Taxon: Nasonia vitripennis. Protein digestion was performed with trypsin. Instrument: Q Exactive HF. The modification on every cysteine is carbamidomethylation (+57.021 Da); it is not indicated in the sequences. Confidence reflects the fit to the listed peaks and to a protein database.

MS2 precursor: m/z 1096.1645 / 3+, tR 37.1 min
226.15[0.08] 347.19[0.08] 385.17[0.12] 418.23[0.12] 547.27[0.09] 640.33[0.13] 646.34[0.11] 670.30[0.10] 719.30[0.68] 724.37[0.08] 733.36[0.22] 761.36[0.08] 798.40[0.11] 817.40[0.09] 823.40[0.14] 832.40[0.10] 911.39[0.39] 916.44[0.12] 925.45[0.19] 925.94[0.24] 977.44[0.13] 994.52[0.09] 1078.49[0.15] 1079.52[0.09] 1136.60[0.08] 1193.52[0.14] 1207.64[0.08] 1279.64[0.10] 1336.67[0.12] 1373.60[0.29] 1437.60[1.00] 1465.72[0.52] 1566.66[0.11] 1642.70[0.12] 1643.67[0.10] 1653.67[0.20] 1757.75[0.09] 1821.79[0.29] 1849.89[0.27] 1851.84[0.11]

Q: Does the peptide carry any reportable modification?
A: Yes. Modification entry: oxidation on M20.

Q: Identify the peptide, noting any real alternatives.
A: {"DAPKEEKPVAAAEEPASEPM[+15.9949]DTSEDVEAAEK": "99%"}

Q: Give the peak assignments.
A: internal PK 226.15 | y3 347.19 | internal EPAS 385.17 | y4 418.23 | y5 547.27 | y6 646.34 | b6 670.30 | y13²⁺ 719.30 | b14-H2O²⁺ 724.37 | b14²⁺ 733.36 | y7 761.36 | b7 798.40 | b16²⁺ 817.40 | y17²⁺ 911.39 | b18-H2O²⁺ 916.44 | b18²⁺ 925.45 | b18²⁺ 13C 925.94 | y9 977.44 | b9 994.52 | y10 1078.49 | b11 1136.60 | y11 1193.52 | b12 1207.64 | b13 1336.67 | y26²⁺ 1373.60 | y13 1437.60 | b14 1465.72 | y14 1566.66 | y15 1653.67 | y17 1821.79 | b18 1849.89

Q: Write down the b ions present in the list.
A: b6, b7, b9, b11, b12, b13, b14, b16 and b18.

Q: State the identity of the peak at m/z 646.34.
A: The ion observed at m/z 646.34 is y6. It represents the last 6 residues (VEAAEK), charge 1+.

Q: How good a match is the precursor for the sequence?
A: Theoretical m/z 1096.1646; mass error -0.1 ppm.